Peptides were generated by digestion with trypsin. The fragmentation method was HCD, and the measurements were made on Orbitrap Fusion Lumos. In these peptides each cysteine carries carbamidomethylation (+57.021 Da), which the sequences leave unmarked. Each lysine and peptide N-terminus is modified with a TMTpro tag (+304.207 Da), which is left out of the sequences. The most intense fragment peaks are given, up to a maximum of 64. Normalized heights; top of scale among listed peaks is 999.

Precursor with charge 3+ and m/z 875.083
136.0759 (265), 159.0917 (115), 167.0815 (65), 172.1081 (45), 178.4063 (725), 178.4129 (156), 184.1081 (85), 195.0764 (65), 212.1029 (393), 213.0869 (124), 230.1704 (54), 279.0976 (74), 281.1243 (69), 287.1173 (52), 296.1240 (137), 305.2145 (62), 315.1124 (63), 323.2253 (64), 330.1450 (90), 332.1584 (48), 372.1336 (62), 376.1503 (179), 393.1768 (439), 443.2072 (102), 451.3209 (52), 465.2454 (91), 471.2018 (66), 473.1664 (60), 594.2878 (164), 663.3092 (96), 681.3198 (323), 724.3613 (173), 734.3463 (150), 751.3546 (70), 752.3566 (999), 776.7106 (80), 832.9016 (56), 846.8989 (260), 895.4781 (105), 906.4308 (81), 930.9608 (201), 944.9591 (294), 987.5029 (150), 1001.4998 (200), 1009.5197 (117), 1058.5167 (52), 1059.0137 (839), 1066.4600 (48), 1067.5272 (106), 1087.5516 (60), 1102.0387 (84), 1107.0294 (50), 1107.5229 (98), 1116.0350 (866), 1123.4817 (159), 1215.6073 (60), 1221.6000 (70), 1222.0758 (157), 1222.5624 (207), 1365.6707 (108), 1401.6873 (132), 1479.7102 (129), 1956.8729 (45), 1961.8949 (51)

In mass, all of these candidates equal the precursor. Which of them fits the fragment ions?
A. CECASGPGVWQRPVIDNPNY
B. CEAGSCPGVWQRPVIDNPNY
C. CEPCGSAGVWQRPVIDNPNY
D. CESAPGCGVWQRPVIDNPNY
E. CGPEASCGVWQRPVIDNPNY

It is D, CESAPGCGVWQRPVIDNPNY. For the b and y ions, the match counts are 16 for A, 16 for B, 16 for C, 18 for D and 16 for E.

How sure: firm, 99%
Annotation:
- immonium Y, 136.0759
- immonium W, 159.0917
- int NP-CO, 184.1081
- int NP, 212.1029
- y2-NH3, 279.0976
- y2, 296.1240
- intact tag, 305.2145
- int PGC, 315.1124
- int PGCG, 372.1336
- y3-NH3, 376.1503
- y3, 393.1768
- b1, 465.2454
- int PGCGV, 471.2018
- b2, 594.2878
- b3-H2O, 663.3092
- b3, 681.3198
- a4, 724.3613
- b4-H2O, 734.3463
- b4, 752.3566
- b12(2+), 846.8989
- b6, 906.4308
- b14(2+), 944.9591
- b15(2+), 1001.4998
- b16(2+), 1059.0137
- b7, 1066.4600
- y9, 1087.5516
- b17-H2O(2+), 1107.0294
- b17-NH3(2+), 1107.5229
- b17(2+), 1116.0350
- b8, 1123.4817
- y10, 1215.6073
- b9, 1222.5624
- y11, 1401.6873